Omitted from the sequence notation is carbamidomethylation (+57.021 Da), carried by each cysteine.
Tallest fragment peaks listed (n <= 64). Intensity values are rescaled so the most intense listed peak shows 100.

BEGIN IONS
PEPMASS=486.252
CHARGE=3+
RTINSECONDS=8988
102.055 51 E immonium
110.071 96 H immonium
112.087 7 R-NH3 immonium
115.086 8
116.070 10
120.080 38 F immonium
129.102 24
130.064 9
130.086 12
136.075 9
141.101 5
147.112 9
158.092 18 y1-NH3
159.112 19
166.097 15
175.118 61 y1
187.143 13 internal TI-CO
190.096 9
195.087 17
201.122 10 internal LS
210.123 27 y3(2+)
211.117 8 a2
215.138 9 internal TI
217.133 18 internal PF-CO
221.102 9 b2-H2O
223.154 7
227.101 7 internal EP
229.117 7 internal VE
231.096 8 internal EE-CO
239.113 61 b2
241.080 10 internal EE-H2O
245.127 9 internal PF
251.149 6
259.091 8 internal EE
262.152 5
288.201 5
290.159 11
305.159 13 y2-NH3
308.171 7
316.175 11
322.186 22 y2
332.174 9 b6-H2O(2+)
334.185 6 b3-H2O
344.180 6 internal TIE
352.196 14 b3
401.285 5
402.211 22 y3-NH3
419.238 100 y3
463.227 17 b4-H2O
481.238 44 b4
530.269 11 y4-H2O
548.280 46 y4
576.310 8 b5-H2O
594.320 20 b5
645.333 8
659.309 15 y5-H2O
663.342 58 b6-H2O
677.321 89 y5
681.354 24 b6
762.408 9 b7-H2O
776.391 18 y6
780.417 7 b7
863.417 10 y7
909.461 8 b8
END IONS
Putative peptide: HTIELSVEEPFR, 0.99
Molecular formula: C65H101N17O21
Calculated monoisotopic mass: 1455.7358 Da
Neutral mass: 1455.734 Da
Residues the ladder does not order: H1-T2

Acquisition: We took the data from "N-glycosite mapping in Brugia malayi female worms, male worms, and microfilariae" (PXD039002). The sample derives from Brugia malayi. Conditions of this sample: material: whole worms; time: adult male; treatment: PNGase F deglycosylation in 18O water; extract: total tryptic peptides (no enrichment). Peptides were produced with trypsin as the protease. MS used: Q Exactive.